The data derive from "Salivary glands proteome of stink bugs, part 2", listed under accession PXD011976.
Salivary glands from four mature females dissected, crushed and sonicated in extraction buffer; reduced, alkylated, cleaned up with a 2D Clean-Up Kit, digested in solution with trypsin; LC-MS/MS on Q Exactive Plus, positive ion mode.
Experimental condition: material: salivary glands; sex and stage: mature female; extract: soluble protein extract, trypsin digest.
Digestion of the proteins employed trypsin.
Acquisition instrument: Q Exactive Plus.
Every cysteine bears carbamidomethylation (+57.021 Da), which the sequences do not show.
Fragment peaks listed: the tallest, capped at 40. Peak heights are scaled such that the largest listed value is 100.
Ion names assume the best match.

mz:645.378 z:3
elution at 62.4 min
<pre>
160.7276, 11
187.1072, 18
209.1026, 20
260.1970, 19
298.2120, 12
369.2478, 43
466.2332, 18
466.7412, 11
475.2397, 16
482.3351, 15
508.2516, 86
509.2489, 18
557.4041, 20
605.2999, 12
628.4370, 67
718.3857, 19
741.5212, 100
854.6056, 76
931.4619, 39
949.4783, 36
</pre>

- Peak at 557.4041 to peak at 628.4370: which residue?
  The residue mass of alanine (A) is 71.0371, which matches the gap of 71.0329.

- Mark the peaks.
  260.1970 y2+ | 557.4041 y5+ | 628.4370 y6+ | 741.5212 y7+ | 854.6056 y8+ | 209.1026 b2+ | 508.2516 b5+ | 605.2999 b6+ | 718.3857 b7+ | 949.4783 b10+ | 475.2397 b10++ | 931.4619 b10-H2O+ | 466.2332 b10-H2O++ | 298.2120 int. ILA | 369.2478 int. ILAA

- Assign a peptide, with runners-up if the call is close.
  AHVEAPISGSMILAAILLK [almost certain, 99%]